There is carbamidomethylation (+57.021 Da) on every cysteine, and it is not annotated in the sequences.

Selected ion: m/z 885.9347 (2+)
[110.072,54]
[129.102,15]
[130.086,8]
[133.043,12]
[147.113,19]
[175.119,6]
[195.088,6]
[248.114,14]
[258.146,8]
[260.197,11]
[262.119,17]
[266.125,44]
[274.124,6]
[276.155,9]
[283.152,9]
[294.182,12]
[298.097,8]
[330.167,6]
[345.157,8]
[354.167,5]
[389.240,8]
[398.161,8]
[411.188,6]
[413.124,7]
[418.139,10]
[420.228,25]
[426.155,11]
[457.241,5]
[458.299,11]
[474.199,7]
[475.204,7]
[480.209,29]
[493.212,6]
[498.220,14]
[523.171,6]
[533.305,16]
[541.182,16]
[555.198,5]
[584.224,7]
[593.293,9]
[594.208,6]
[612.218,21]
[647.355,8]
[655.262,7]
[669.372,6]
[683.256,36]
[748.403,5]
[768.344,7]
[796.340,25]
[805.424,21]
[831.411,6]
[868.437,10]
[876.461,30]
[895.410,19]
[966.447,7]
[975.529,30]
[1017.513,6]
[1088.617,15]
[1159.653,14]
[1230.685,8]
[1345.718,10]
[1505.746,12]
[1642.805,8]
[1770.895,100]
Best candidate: AGHCDAAIVAGTNLCLK (prob. 99%)
Modifications: only the fixed ones; Monoisotopic mass: 1769.8553 Da; Mass error: -0.2 ppm; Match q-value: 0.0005; Observed mass: 1769.855 Da; Order not fixed by the main ion series: A1-G2, N13-L14
Ions assigned: 147.11 y1, 260.20 y2, 420.23 y3, 647.36 y5, 748.40 y6, 805.42 y7, 876.46 y8, 975.53 y9, 1088.62 y10, 1159.65 y11, 1230.69 y12, 1345.72 y13, 1505.75 y14, 1642.81 y15, 266.13 b3, 426.16 b4, 541.18 b5, 612.22 b6, 683.26 b7, 796.34 b8, 895.41 b9, 966.45 b10, 129.10 y1-H2O, 130.09 y1-NH3, 248.11 b3-H2O, 523.17 b5-H2O, 594.21 b6-H2O, 398.16 a4, 584.22 a6, 655.26 a7, 768.34 a8, 195.09 internal GH, 274.12 internal LC, 298.10 internal HC, 413.12 internal HCD, 418.14 internal CDAA, 110.07 H immonium, 133.04 C(cam) immonium

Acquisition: Species in the dataset: Spodoptera frugiperda and Trichoplusia ni. Experimental condition: strain: Sf21; material: cells; extract: tryptic peptides, high pH reversed-phase prefractionated; method: MaxQuant Andromeda peak list, HCD FTMS. Protease: trypsin. Fragment m/z values are singly charged equivalents where a charge could be assigned, and as recorded otherwise.